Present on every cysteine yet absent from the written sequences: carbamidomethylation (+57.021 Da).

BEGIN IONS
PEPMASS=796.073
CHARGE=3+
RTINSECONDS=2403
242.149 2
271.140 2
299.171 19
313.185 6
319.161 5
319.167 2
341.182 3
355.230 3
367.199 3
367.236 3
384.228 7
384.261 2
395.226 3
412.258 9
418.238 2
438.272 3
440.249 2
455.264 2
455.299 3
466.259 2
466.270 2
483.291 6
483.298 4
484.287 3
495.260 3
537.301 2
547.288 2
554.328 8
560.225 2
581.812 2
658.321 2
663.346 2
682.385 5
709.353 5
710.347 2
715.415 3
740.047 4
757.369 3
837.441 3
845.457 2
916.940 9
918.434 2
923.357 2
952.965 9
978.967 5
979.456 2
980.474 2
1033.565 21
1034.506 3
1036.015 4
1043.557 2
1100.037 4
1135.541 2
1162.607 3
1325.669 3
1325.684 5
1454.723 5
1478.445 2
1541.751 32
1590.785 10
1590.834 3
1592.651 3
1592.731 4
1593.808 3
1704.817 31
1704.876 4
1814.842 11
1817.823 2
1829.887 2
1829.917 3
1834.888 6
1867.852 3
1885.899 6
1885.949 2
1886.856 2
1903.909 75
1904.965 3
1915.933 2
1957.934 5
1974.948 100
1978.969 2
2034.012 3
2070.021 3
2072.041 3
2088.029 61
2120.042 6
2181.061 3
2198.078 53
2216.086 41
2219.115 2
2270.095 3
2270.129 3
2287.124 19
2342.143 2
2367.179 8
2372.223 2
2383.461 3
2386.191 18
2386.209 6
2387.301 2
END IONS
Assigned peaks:
mz,ion
319.161,y3 +N(deam)GK
709.353,y7
837.441,y8 +K
1033.565,y10 +PV
1162.607,y11 +E
581.812,y11++
1325.669,y12 +Y
663.346,y12++
1454.723,y13 +E
1541.751,y14 +S
1704.817,y15 +Y
916.940,y16++ +Q
1903.909,y17 +A
1974.948,y18 +A
2088.029,y19 +L
2216.086,y20 +Q
2287.124,y21 +A
299.171,b3 +VAQ
412.258,b4 +L
483.291,b5 +A
554.328,b6 +A
682.385,b7 +Q
845.457,b8 +Y
1034.506,b19++
1814.842,y16-H2O
1885.899,y17-H2O
1886.856,y17-NH3
1957.934,y18-NH3
978.967,y18-H2O++
979.456,y18-NH3++
2070.021,y19-H2O
1036.015,y19-NH3++
2198.078,y20-H2O
1100.037,y20-NH3++
2270.095,y21-NH3
1135.541,y21-NH3++
395.226,b4-NH3
466.270,b5-NH3
537.301,b6-NH3
384.261,a4
455.299,a5
2386.191,prec
242.149,int QL
271.140,int AAQ
313.185,int AQL
Leading candidate: VAQLAAQYSEYEPVKGSFVN(deam)GK
Reliability: 95%
Alternatives: n/a
Modifications: deamidation on N20
Chemical formula: C108H164N26O35
Bond coverage: 15 of 21
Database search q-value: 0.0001
Measured neutral mass: 2385.197 Da

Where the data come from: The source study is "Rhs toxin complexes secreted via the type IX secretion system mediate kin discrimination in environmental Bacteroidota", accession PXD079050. Origin (species): Chryseobacterium nematophagum. The protease here was trypsin. Acquisition instrument: timsTOF HT.